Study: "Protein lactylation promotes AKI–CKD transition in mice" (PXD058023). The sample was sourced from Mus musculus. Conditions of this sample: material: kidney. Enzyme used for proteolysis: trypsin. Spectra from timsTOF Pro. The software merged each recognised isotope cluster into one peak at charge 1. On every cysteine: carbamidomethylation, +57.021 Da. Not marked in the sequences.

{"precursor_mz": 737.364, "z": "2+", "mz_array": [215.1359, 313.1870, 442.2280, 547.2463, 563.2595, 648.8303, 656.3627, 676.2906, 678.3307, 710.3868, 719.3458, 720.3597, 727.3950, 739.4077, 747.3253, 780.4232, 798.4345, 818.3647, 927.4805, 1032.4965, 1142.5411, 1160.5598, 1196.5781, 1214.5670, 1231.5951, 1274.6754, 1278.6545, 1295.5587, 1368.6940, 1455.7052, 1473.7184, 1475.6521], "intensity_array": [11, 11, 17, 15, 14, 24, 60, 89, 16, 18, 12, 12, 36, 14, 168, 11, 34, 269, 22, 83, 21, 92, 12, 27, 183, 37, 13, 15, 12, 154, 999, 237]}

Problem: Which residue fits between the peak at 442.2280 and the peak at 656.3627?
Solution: Subtraction gives 214.1347, which matches the residue mass of lysine (K) with hydroxyisobutyrylation (214.1317).

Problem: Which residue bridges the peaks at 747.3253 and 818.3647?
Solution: A difference of 71.0394 is observed; it matches alanine (A), residue mass 71.0371.

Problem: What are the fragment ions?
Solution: {"a2": 215.1359, "internal-IAQ": 313.1870, "b4": 442.2280, "y4": 547.2463, "b5": 656.3627, "y5": 676.2906, "b6": 727.3950, "y6": 747.3253, "b7-H2O": 780.4232, "b7": 798.4345, "y7": 818.3647, "b8": 927.4805, "y8": 1032.4965, "y9-H2O": 1142.5411, "y9": 1160.5598, "y10-NH3": 1214.5670, "y10": 1231.5951, "parent": 1473.7184}

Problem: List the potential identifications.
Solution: EIAQK[hydroxyisobutyryl]AAEENER (prob. 90%)

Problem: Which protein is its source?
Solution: Harmonin (Ush1c, Q9ES64), residues 344 to 355.

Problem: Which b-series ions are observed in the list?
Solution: b4, b5, b6, b7 and b8.

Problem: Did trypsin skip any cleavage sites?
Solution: No, none.